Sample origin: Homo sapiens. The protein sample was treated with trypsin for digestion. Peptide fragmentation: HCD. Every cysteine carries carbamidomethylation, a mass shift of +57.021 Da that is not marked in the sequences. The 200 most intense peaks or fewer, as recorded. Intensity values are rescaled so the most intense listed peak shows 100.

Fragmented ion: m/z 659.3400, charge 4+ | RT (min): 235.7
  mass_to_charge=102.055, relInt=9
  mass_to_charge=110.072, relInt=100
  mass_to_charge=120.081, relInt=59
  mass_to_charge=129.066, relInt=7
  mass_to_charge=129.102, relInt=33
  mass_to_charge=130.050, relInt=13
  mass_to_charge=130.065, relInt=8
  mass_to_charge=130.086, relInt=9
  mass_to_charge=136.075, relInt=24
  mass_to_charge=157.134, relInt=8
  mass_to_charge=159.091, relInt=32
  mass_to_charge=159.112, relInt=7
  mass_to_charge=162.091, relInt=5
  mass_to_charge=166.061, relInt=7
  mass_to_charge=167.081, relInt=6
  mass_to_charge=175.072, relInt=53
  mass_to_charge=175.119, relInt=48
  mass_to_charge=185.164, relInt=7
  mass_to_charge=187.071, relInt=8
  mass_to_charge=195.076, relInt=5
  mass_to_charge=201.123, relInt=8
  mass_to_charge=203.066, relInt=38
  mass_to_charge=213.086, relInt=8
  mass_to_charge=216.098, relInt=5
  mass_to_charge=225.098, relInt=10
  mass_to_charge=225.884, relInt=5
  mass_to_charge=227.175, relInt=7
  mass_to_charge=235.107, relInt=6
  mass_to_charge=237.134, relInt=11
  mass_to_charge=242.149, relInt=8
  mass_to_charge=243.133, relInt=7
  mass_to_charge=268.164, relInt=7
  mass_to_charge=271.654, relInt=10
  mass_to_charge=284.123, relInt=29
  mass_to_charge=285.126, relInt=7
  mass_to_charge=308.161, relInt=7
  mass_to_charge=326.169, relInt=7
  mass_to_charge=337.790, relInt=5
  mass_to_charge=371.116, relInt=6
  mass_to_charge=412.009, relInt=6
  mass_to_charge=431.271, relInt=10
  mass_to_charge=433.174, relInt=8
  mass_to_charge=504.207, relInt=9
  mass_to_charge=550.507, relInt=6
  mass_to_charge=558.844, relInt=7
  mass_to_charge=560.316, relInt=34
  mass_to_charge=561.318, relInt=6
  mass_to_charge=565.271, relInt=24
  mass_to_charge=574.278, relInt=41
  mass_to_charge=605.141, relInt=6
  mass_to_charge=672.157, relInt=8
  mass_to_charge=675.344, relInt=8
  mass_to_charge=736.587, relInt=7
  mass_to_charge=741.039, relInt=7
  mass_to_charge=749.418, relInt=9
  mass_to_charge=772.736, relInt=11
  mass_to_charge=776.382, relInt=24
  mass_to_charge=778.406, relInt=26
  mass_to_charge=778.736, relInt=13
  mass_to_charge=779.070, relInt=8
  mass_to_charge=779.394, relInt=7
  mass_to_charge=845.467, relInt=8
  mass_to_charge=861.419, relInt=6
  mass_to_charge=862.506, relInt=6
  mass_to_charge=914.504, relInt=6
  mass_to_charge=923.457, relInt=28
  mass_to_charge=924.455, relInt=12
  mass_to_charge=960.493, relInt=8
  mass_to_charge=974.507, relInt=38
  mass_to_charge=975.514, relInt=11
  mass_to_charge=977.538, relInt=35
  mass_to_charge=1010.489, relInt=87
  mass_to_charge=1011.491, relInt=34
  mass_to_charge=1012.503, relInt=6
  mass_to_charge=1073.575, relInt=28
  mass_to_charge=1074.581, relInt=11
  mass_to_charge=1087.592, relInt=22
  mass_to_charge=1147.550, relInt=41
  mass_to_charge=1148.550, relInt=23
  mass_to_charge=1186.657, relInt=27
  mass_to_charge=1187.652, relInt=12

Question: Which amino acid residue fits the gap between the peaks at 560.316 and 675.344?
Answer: Gap 115.028: aspartate (D), residue mass 115.027.

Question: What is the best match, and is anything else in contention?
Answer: DSVLIREFWEIVHSFTDEQKR (prob. 99%)

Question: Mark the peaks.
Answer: 102.055 = immonium E | 110.072 = immonium H | 120.081 = immonium F | 159.091 = immonium W | 175.072 = a2 | 175.119 = y1 | 203.066 = b2 | 225.098 = int. HS | 227.175 = int. LI | 235.107 = int. SF | 237.134 = int. VH | 243.133 = int. EI | 271.654 = y4-18^2+ | 284.123 = b3-18 | 285.126 = b3-18 iso1 | 431.271 = y3 | 560.316 = y4 | 561.318 = y4 iso1 | 565.271 = y9-18^2+ | 574.278 = y9^2+ | 675.344 = y5 | 776.382 = y6 | 778.406 = y18^3+ | 778.736 = y18^3+ iso1 | 779.070 = y18^3+ iso2 | 923.457 = y7 | 924.455 = y7 iso1 | 1010.489 = y8 | 1011.491 = y8 iso1 | 1012.503 = y8 iso2 | 1147.550 = y9 | 1148.550 = y9 iso1

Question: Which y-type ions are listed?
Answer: y1, y3, y4, y5, y6, y7, y8, y9 and y18.